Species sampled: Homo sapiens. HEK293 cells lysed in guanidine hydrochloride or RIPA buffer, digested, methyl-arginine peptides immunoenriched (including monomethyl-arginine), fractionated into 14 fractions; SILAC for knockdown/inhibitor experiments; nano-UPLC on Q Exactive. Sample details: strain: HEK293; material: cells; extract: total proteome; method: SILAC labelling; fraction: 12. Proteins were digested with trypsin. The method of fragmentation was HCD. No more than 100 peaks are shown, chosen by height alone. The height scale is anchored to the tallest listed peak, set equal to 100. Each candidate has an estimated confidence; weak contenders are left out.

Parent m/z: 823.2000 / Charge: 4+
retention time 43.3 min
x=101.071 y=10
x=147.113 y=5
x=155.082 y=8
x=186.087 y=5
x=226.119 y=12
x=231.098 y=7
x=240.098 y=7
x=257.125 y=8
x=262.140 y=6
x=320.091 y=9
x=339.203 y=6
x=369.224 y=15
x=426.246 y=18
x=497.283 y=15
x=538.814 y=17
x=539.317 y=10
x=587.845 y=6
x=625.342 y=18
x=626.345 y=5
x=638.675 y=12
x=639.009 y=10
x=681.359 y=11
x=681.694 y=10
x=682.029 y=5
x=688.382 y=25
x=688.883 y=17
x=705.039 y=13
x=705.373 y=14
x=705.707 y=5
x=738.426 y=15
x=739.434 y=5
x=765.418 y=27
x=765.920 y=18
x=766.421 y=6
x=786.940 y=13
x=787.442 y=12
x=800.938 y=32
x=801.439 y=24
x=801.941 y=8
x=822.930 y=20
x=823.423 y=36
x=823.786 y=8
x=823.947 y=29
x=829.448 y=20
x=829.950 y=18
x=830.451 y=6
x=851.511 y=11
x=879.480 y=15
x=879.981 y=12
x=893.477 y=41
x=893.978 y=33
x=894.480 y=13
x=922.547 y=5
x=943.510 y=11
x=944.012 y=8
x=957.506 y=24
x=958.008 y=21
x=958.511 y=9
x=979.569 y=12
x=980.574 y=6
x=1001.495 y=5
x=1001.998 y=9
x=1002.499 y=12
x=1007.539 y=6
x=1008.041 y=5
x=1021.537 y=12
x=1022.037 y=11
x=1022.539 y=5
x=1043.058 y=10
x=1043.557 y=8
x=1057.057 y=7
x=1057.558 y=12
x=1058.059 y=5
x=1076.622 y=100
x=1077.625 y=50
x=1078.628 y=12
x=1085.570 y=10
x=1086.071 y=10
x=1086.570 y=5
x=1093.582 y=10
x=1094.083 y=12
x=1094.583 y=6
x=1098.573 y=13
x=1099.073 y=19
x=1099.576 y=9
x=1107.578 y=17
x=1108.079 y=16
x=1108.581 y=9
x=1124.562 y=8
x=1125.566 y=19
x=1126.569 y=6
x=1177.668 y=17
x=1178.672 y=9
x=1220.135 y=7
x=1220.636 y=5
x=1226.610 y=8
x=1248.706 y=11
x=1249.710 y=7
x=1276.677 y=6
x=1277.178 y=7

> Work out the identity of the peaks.
369.224 [y3], 426.246 [y4], 497.283 [y5], 625.342 [y6], 738.426 [y7], 851.511 [y8], 922.547 [y9], 979.569 [y10], 1076.622 [y11], 538.814 [y11++], 1177.668 [y12], 1248.706 [y13], 587.845 [b10++], 688.382 [b13++], 765.418 [b15++], 800.938 [b16++], 829.448 [b17++], 893.477 [b18++], 957.506 [b19++], 638.675 [b19+++], 1021.537 [b20++], 681.359 [b20+++], 1057.057 [b21++], 705.039 [b21+++], 1107.578 [b22++], 1220.135 [b25++], 1276.677 [b26++], 1098.573 [b22-H2O++], 155.082 [internal GP], 186.087 [internal GQ], 226.119 [internal PGA], 257.125 [internal QQ], 339.203 [internal PGAL], 101.071 [imm Q], 539.317 [y11++ iso1], 626.345 [y6 iso1], 639.009 [b19+++ iso1], 681.694 [b20+++ iso1], 682.029 [b20+++ iso2], 688.883 [b13++ iso1], 705.373 [b21+++ iso1], 705.707 [b21+++ iso2], 739.434 [y7 iso1], 765.920 [b15++ iso1], 766.421 [b15++ iso2], 801.439 [b16++ iso1], 801.941 [b16++ iso2], 829.950 [b17++ iso1], 830.451 [b17++ iso2], 893.978 [b18++ iso1], 894.480 [b18++ iso2], 958.008 [b19++ iso1], 958.511 [b19++ iso2], 980.574 [y10 iso1], 1022.037 [b20++ iso1], 1022.539 [b20++ iso2], 1057.558 [b21++ iso1], 1058.059 [b21++ iso2], 1077.625 [y11 iso1], 1078.628 [y11 iso2], 1099.073 [b22-H2O++ iso1], 1099.576 [b22-H2O++ iso2], 1108.079 [b22++ iso1], 1108.581 [b22++ iso2], 1178.672 [y12 iso1], 1220.636 [b25++ iso1], 1249.710 [y13 iso1], 1277.178 [b26++ iso1]

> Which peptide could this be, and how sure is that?
RQRHELLLGAGSGPGAGQQQATPGALLQAGPPR (very high)

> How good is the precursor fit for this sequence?
Against the calculated m/z of 823.1961, the error is +4.8 ppm.

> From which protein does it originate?
U5 small nuclear ribonucleoprotein 40 kDa protein (SNRNP40, Q96DI7), residues 19 to 51.

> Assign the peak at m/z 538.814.
m/z 538.814 = y11++; the last 11 residues (PGALLQAGPPR), charge 2+.

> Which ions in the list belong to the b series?
b10, b13, b15, b16, b17, b18, b19, b20, b21, b22, b25 and b26.